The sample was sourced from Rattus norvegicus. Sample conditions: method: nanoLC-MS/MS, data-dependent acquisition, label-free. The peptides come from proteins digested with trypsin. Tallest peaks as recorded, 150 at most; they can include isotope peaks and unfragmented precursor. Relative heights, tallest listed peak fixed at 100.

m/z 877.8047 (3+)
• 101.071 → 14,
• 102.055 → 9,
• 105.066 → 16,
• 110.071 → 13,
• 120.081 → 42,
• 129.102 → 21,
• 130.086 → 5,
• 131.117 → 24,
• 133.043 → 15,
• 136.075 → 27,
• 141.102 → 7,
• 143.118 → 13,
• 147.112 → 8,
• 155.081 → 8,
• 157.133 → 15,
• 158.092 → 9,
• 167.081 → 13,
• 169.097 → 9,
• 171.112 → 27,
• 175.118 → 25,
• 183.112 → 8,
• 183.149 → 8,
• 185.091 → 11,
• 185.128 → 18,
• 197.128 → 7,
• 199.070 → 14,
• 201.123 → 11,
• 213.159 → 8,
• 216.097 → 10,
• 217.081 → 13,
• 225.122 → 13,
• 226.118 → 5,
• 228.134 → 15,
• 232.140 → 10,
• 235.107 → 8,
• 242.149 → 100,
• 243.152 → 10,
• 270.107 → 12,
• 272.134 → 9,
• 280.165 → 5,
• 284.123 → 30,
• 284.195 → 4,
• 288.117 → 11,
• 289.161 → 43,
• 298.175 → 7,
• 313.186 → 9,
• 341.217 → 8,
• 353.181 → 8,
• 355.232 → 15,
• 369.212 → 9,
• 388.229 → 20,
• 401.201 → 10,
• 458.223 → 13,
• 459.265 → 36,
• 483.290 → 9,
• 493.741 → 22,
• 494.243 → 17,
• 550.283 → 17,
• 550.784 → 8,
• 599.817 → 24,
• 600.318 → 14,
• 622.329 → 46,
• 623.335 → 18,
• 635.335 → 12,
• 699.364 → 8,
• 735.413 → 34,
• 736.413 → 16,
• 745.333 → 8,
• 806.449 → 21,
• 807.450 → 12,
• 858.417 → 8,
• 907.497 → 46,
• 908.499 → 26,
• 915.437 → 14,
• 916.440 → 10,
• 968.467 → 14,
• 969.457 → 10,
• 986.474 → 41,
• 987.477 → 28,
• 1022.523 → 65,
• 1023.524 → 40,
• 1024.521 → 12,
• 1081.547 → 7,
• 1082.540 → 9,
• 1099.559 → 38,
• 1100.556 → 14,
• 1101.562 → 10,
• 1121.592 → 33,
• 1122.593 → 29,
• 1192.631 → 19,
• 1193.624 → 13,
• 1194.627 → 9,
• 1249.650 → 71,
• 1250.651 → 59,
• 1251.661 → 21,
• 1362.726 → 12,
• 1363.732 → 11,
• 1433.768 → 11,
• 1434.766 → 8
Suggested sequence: LQLQTDSEALVALGAVDTALYAVGGR
Match probability: 99%
Chemical formula: C115H191N31O39 | Calculated mass: 2630.3915 Da | Precursor error: +0.3 ppm | Matched intensity: 75% | Cleavages seen: 22 of 25 | Neutral mass: 2630.392 Da
Peak identities: imm. Q (101.071); imm. E (102.055); imm. Y (136.075); int. VA-CO (143.118); int. AL-CO (157.133); y1-NH3 (158.092); int. VA (171.112); y1 (175.118); int. AL (185.128); int. TD-H2O (199.070); int. LV (213.159); int. TD (217.081); b2-NH3 (225.122); int. GAV (228.134); y2 (232.140); int. YA (235.107); b2 (242.149); b2 iso1 (243.152); int. SEA-H2O (270.107); y3-NH3 (272.134); int. ALV (284.195); int. SEA (288.117); y3 (289.161); int. ALGA (313.186); int. VALG (341.217); b3 (355.232); y4 (388.229); int. SEAL (401.201); int. LQTD (458.223); y5 (459.265); b4 (483.290); y6 (622.329); y6 iso1 (623.335); b6 (699.364); y7 (735.413); y7 iso1 (736.413); y8 (806.449); y8 iso1 (807.450); y9 (907.497); y9 iso1 (908.499); b8 (915.437); b8 iso1 (916.440); b9-H2O (968.467); b9-NH3 (969.457); b9 (986.474); b9 iso1 (987.477); y10 (1022.523); y10 iso1 (1023.524); y10 iso2 (1024.521); b10-H2O (1081.547); b10-NH3 (1082.540); b10 (1099.559); b10 iso1 (1100.556); b10 iso2 (1101.562); y11 (1121.592); y11 iso1 (1122.593); y12 (1192.631); y13 (1249.650); y13 iso1 (1250.651); y13 iso2 (1251.661); y14 (1362.726); y14 iso1 (1363.732); y15 (1433.768); y15 iso1 (1434.766)